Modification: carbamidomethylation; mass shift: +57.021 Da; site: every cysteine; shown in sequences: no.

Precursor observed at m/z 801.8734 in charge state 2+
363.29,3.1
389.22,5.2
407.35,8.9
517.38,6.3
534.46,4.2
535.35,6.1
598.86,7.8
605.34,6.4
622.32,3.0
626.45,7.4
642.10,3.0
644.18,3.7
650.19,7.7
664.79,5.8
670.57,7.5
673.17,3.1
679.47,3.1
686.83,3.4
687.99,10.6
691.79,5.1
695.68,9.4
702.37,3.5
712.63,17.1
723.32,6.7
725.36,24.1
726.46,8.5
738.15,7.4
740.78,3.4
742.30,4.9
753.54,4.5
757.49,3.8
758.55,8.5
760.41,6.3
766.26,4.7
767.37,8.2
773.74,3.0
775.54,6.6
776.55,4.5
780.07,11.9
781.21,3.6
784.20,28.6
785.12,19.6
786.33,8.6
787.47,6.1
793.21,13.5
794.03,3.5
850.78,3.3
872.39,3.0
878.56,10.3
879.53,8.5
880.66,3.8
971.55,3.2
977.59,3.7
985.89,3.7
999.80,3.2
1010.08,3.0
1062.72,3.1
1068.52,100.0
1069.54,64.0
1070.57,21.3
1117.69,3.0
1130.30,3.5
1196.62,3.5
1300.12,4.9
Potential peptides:
- TGFTKPMDVYCQR - 99%
Mods: only the fixed ones | Elemental formula: C69H107N19O21S2 | Mass error: -0.5 ppm | Share of listed intensity explained: 45% | Backbone bonds with an ion: 5 of 12 | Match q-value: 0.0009 | Protein: Phosphatidylinositide phosphatase SAC2 (Inpp5f, Q8CDA1) | Position in protein: 951-963 | Precursor neutral mass: 1601.732 Da | Residues the ladder does not order: T1-T4, M7-D8, Y10-R13
Annotation: 626.45 y_4+; 725.36 y_5+; 971.55 y_7+; 1068.52 y_8+; 1196.62 y_9+; 407.35 b_4+; 535.35 b_5+; 878.56 b_8+; 977.59 b_9+; 389.22 b_4-H2O+; 517.38 b_5-H2O+; 793.21 prec-H2O++; 726.46 y_5+ isotope; 1069.54 y_8+ isotope

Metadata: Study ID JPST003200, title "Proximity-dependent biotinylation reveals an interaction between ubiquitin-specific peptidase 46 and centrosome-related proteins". The biological source of the sample is Mus musculus. Recorded for this sample: strain: Neuro2a; material: cells; treatment: biotin; extract: streptavidin pull-down, SDS-PAGE gel slice, in-gel trypsin digest; method: nanoLC C18, LTQ-Orbitrap Velos Pro, data-dependent CID. Enzymatic digestion was performed using trypsin. MS2 resolution: low (0.5 m/z tolerance).